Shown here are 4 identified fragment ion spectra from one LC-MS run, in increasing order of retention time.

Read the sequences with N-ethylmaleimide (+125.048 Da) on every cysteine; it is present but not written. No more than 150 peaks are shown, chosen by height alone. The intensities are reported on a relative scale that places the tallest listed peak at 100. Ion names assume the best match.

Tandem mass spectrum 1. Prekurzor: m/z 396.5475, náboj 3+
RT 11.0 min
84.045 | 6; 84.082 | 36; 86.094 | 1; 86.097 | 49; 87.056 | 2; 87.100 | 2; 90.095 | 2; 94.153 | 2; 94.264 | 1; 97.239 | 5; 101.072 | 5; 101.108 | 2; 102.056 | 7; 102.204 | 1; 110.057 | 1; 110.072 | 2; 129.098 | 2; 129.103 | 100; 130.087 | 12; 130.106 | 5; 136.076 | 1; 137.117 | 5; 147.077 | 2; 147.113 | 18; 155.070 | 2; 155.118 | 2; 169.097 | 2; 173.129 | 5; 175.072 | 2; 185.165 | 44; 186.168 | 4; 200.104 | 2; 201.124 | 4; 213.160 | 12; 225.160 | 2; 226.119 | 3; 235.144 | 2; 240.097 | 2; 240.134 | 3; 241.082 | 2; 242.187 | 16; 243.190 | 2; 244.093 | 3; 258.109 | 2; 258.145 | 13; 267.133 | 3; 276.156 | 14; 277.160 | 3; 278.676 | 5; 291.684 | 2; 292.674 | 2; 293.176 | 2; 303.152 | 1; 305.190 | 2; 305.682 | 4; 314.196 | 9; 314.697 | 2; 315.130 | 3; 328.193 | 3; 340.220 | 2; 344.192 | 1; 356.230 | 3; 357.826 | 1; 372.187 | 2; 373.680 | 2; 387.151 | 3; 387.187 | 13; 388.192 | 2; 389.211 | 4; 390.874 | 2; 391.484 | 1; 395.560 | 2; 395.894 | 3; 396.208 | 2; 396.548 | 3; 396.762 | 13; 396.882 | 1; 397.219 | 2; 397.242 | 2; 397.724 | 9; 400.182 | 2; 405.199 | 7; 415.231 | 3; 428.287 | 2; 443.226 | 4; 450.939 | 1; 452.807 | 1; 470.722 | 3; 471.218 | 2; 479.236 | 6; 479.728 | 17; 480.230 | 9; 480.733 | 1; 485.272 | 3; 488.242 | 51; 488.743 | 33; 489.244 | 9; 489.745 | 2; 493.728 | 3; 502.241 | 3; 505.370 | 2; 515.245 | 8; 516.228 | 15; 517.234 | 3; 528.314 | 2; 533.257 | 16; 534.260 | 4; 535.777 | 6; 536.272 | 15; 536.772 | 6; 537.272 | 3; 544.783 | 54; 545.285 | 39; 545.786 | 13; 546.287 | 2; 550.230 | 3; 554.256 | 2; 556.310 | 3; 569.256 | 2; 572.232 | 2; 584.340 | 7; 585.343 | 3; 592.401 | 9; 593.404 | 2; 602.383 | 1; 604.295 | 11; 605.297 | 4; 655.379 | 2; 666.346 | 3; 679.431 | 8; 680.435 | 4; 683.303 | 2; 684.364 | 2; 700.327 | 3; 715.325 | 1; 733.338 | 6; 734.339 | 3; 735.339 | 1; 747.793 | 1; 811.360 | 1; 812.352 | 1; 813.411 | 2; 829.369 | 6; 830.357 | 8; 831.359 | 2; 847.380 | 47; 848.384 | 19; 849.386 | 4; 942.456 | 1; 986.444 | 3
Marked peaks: 129.103 (y1-H2O); 544.783 (y9^2); 488.242 (y8^2); 86.097 (L/I immonium); 847.380 (y7); 185.165 (a2); 545.285 (y9^2 isotope); 84.082 (K-NH3 immonium); 488.743 (y8^2 isotope); 848.384 (y7 isotope); 147.113 (y1); 479.728 (y8-NH3^2); 242.187 (int. LK); 533.257 (y4); 516.228 (y4-NH3); 536.272 (y9-NH3^2); 276.156 (y2); 387.187 (y3-H2O); 545.786 (y9^2 2nd isotope); 258.145 (y2-H2O); 130.087 (y1-NH3); 213.160 (b2); 604.295 (y5); 489.244 (y8^2 2nd isotope); 480.230 (y8-NH3^2 isotope); 830.357 (y7-NH3); 515.245 (y4-H2O); 584.340 (b5); 102.056 (E immonium); 405.199 (y3); 84.045 (E-H2O immonium); 479.236 (y8-H2O^2); 829.369 (y7-H2O); 733.338 (y6); 536.772 (y9-NH3^2 isotope); 535.777 (y9-H2O^2); 130.106 (y1-H2O isotope); 101.072 (Q immonium); 443.226 (int. KNEA); 186.168 (a2 isotope); 849.386 (y7 2nd isotope); 534.260 (y4 isotope); 605.297 (y5 isotope); 517.234 (y4-NH3 isotope); 396.548 (precursor^3); 328.193 (b6^2); 585.343 (b5 isotope); 734.339 (y6 isotope); 356.230 (int. LKN); 244.093 (int. NE); 485.272 (int. LKNE); 537.272 (y9-NH3^2 2nd isotope); 267.133 (y4^2); 315.130 (int. NEA); 387.151 (int. QEE); 277.160 (y2 isotope); 292.674 (b5^2); 489.745 (y8^2 3rd isotope); 243.190 (int. LK isotope); 87.100 (L/I immonium isotope); 258.109 (int. QE); 831.359 (y7-NH3 isotope); 388.192 (y3-H2O isotope); 87.056 (N immonium); 372.187 (int. KNE); 655.379 (b6); 397.219 (precursor^3 2nd isotope); 101.108 (K immonium); 240.097 (int. QE-H2O); 546.287 (y9^2 3rd isotope); 293.176 (b5^2 isotope); 200.104 (int. AQ); 390.874 (precursor-NH3^3); 715.325 (y6-H2O); 396.882 (precursor^3 isotope); 735.339 (y6 2nd isotope); 480.733 (y8-NH3^2 2nd isotope)
Peptide call: VLKNEAQEEK
Estimated probability: 99%
Taxon: Drosophila melanogaster

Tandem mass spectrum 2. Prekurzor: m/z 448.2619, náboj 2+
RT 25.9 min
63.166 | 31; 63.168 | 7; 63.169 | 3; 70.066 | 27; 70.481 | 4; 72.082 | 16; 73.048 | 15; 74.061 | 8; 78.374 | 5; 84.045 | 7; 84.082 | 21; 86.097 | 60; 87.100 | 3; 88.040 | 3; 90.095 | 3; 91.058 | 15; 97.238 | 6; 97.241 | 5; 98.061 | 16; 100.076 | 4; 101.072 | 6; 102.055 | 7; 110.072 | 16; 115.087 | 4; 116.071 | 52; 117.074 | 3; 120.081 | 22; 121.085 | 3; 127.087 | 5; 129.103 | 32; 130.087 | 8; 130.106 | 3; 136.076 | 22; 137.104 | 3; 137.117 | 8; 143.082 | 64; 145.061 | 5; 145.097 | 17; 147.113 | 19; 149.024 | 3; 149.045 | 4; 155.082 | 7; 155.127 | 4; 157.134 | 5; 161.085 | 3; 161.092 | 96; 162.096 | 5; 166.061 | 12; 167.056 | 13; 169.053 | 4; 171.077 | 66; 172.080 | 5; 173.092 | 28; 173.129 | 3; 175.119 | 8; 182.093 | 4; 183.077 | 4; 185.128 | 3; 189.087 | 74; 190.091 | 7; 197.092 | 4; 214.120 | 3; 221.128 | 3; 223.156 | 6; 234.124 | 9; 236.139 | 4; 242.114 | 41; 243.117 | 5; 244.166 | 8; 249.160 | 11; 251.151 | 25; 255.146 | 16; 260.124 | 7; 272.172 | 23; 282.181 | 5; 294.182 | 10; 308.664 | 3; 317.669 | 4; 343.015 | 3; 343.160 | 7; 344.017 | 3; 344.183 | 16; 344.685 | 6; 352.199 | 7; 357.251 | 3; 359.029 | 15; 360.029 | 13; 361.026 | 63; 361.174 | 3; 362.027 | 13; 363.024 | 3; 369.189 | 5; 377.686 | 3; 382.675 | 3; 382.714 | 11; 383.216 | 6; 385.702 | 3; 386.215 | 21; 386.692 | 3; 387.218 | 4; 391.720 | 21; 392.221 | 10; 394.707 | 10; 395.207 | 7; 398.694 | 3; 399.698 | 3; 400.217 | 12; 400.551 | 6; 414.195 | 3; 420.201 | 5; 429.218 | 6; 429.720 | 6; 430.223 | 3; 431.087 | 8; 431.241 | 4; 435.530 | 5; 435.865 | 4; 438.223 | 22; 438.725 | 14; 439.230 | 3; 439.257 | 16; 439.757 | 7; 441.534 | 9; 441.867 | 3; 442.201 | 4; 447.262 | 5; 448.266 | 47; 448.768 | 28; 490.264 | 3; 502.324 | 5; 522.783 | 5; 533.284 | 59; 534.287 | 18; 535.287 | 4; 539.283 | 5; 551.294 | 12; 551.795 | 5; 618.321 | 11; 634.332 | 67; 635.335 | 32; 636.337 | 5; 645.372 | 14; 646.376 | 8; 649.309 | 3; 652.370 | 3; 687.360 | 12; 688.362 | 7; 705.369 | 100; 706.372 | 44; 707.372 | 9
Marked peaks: 86.097 (L/I immonium); 129.103 (y1-H2O); 251.151 (b2); 120.081 (F immonium); 84.082 (K-NH3 immonium); 391.720 (y6^2); 147.113 (y1); 439.257 (precursor-H2O^2); 110.072 (H immonium); 645.372 (y5); 382.714 (y6-H2O^2); 294.182 (y2); 392.221 (y6^2 isotope); 130.087 (y1-NH3); 74.061 (T immonium); 646.376 (y5 isotope); 352.199 (b3); 439.757 (precursor-H2O^2 isotope); 223.156 (a2); 383.216 (y6-H2O^2 isotope); 431.241 (y3); 87.100 (L/I immonium isotope); 130.106 (y1-H2O isotope); 121.085 (F immonium isotope)
Peptide call: LHTLHFK
Estimated probability: 90%
Taxon: Drosophila melanogaster
Likely interfering peptide: STATFNPR, charge 2, m/z 447.23; its peaks: 175.119 (y1); 189.087 (b2); 260.124 (b3); 272.172 (y2); 361.174 (b4); 386.215 (y3); 533.284 (y4); 634.332 (y5); 705.369 (y6)

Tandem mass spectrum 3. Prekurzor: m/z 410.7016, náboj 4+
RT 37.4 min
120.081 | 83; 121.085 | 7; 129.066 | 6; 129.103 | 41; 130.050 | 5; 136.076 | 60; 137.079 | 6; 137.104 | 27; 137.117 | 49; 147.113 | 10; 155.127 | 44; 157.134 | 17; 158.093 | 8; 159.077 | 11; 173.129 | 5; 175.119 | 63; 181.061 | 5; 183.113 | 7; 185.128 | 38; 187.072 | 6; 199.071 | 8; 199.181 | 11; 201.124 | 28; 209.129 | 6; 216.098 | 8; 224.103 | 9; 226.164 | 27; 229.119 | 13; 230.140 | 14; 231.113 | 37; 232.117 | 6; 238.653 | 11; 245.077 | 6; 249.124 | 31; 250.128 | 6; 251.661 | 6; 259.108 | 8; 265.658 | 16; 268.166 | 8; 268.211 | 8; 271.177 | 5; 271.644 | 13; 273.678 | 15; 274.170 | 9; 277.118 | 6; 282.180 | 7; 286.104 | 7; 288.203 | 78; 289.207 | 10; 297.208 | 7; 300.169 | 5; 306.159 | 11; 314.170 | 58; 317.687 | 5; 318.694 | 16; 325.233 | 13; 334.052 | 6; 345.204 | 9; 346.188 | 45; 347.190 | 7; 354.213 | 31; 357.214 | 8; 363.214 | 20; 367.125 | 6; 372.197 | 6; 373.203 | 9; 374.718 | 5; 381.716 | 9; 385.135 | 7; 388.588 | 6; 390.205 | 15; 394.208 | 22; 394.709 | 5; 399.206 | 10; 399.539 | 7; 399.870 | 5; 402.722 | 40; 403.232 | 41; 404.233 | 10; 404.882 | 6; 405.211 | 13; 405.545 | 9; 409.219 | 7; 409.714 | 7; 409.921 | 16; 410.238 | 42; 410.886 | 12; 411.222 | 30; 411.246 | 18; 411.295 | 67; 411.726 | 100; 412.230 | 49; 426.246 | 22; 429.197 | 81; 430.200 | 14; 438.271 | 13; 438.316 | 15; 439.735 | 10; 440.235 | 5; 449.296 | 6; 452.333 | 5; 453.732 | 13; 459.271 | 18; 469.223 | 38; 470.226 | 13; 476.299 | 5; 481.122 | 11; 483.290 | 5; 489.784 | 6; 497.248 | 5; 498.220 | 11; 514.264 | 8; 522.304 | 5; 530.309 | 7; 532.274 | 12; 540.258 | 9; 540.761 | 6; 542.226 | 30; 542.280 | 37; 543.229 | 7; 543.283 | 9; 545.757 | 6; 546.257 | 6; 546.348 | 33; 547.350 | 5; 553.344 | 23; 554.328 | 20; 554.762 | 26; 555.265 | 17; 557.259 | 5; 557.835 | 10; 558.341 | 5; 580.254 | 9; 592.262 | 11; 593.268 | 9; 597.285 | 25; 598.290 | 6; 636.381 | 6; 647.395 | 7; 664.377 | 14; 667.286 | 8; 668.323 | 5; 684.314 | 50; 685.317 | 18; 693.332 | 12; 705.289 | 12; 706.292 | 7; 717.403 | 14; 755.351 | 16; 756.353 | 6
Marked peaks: 288.203 (y2); 175.119 (y1); 136.076 (Y immonium); 403.232 (y3); 554.762 (b9^2); 555.265 (b9^2 isotope); 453.732 (b7^2); 532.274 (y4); 404.233 (y3 isotope); 289.207 (y2 isotope); 158.093 (y1-NH3); 357.214 (b3); 514.264 (y4-H2O); 372.197 (b6^2); 545.757 (b9-H2O^2); 137.079 (Y immonium isotope); 546.257 (b9-H2O^2 isotope); 271.177 (y2-NH3); 497.248 (b8^2)
Peptide call: KLDEKEYSDEDLR
Estimated probability: 99%
Taxon: Drosophila melanogaster

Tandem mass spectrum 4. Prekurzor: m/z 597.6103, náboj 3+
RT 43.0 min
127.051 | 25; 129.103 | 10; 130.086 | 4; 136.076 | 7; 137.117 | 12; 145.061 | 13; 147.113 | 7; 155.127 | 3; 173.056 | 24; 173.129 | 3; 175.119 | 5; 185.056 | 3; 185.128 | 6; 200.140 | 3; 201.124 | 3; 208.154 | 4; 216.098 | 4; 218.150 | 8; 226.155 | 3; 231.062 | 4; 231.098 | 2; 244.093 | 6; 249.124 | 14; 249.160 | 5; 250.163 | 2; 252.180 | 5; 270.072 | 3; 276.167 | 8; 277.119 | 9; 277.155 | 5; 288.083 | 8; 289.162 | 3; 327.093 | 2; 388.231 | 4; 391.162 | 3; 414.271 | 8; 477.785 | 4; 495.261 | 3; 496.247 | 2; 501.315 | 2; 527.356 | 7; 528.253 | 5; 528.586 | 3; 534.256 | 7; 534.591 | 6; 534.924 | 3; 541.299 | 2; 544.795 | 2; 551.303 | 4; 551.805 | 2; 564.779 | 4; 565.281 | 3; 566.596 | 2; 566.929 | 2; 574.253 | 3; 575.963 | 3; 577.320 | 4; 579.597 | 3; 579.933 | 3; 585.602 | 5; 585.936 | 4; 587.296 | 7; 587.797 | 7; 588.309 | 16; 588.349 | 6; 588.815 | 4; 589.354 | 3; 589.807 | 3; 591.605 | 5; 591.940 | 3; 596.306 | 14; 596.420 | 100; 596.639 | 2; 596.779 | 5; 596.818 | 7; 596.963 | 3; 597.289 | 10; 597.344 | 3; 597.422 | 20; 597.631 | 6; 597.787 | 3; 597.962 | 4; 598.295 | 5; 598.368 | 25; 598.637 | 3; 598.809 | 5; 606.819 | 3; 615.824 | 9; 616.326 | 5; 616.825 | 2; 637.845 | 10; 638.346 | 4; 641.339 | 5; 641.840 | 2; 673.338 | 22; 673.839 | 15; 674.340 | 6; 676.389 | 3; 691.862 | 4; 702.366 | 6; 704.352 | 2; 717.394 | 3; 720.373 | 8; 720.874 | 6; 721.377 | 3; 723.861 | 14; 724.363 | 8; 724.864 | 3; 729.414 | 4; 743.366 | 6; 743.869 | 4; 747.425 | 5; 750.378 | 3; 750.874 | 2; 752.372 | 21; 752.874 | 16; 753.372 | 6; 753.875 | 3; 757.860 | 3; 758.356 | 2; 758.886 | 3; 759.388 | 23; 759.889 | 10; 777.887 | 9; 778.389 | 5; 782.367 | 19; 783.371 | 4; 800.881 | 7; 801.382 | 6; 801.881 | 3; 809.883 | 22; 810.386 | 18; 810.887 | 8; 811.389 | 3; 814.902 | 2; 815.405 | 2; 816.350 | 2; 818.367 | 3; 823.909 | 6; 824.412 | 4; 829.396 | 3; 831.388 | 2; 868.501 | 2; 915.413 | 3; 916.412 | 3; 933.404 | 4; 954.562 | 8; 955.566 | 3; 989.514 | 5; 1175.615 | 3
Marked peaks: 173.056 (b2); 673.338 (y12^2); 809.883 (y15^2); 752.372 (y14^2); 810.386 (y15^2 isotope); 752.874 (y14^2 isotope); 673.839 (y12^2 isotope); 723.861 (y13^2); 145.061 (a2); 129.103 (y1-H2O); 615.824 (y11^2); 777.887 (y15-CH4SO^2); 288.083 (b3); 218.150 (y2); 724.363 (y13^2 isotope); 810.887 (y15^2 2nd isotope); 954.562 (y9); 414.271 (y4); 720.373 (y14-CH4SO^2); 800.881 (y15-H2O^2); 147.113 (y1); 527.356 (y5); 720.874 (y14-CH4SO^2 isotope); 801.382 (y15-H2O^2 isotope); 753.372 (y14^2 2nd isotope); 674.340 (y12^2 2nd isotope); 743.366 (y14-H2O^2); 616.326 (y11^2 isotope); 591.605 (precursor-H2O^3); 778.389 (y15-CH4SO^2 isotope); 641.339 (y12-CH4SO^2); 729.414 (y7); 551.303 (y10^2); 743.869 (y14-H2O^2 isotope); 477.785 (y9^2); 130.086 (y1-NH3); 691.862 (y13-CH4SO^2); 200.140 (y2-H2O); 724.864 (y13^2 2nd isotope); 591.940 (precursor-H2O^3 isotope); 201.124 (y2-NH3); 955.566 (y9 isotope); 811.389 (y15^2 3rd isotope); 801.881 (y15-H2O^2 2nd isotope); 270.072 (b3-H2O); 606.819 (y11-H2O^2); 721.377 (y14-CH4SO^2 2nd isotope); 753.875 (y14^2 3rd isotope); 327.093 (b4-H2O); 541.299 (int. PKSDL); 551.805 (y10^2 isotope); 616.825 (y11^2 2nd isotope); 641.840 (y12-CH4SO^2 isotope)
Peptide call: GDDGTDEM[Oxidation]PKSDLPVAK
Estimated probability: 99%
Taxon: Drosophila melanogaster

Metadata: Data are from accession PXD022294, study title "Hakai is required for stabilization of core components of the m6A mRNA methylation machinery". Biological source: Drosophila melanogaster. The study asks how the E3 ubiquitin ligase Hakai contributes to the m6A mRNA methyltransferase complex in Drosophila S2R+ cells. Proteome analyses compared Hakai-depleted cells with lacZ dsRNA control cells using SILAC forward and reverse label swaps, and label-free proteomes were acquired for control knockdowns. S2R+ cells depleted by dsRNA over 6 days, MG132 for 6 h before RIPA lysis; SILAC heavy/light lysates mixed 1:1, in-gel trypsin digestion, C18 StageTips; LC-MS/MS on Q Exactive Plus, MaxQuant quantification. Conditions of this sample: strain: S2R+; material: cells; silac mix: Hakai knockdown (heavy) vs lacZ control knockdown (light), forward. Proteins were digested with trypsin. Fragment spectra were generated by HCD and measured on Q Exactive Plus.